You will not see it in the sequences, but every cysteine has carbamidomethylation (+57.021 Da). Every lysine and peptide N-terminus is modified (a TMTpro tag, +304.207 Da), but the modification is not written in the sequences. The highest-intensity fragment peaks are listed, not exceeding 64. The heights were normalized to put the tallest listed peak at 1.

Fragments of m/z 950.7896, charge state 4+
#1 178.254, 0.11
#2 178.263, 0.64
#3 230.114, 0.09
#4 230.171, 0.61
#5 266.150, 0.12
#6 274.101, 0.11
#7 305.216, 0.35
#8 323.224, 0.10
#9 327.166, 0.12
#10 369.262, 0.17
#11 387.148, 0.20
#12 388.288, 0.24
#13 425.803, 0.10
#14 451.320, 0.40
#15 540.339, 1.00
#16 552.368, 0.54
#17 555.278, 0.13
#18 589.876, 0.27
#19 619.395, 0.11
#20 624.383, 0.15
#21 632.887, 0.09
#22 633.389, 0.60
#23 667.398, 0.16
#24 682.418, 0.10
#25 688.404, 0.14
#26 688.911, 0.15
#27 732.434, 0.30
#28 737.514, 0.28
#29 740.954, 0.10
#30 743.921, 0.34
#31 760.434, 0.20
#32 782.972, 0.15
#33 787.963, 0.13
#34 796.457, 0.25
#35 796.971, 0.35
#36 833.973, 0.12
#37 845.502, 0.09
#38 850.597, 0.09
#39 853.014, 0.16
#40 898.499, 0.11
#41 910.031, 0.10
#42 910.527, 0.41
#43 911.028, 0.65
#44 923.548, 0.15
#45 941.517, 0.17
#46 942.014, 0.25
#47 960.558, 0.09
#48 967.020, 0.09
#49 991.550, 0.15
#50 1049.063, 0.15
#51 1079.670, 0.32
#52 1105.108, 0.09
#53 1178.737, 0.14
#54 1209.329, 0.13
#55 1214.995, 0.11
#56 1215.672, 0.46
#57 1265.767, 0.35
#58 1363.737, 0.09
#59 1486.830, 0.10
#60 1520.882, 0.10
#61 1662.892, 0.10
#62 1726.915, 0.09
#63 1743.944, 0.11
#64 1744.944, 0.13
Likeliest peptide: KLGGDVSPTQIDVSQFGSFKEDTK
Confidence: 99%
Modifications: only the fixed ones; Formula: C145[13C]28H279N33[15N]8O52; Calculated mass: 3799.1150 Da; Error: +3.8 ppm; Intensity explained: 59%; Cleavages seen: 16 of 23; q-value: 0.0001; Organism: Mus musculus; Measured neutral mass: 3799.129 Da; Order not fixed by the main ion series: G3-D5, P8-T9, S14-Q15, G17-S18, F19-E21
Ions assigned: 540.339 = b5++, 911.028 = b12++ 13C, 633.389 = b7++, 552.368 = y2, 910.527 = b12++, 451.320 = y1, 305.216 = cleaved tag, 1265.767 = b7, 1079.670 = b5, 732.434 = b9++, 737.514 = b1, 589.876 = b6++, 942.014 = y11++ 13C, 796.457 = b10++, 760.434 = y8++, 941.517 = y11++, 369.262 = b1++, 853.014 = b11++, 667.398 = y3, 688.911 = y6++ 13C, 624.383 = b7-H2O++, 688.404 = y6++, 1178.737 = b6, 787.963 = b10-NH3++, 555.278 = int. PTQID, 833.973 = y9++, 327.166 = int. PTQ, 425.803 = b2++, 850.597 = b2, 1105.108 = y14++, 230.114 = int. TQ

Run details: Material from Mus musculus was analysed. The sample: material: heart. Proteins were proteolysed with trypsin. Acquisition: HCD on Orbitrap Fusion Lumos.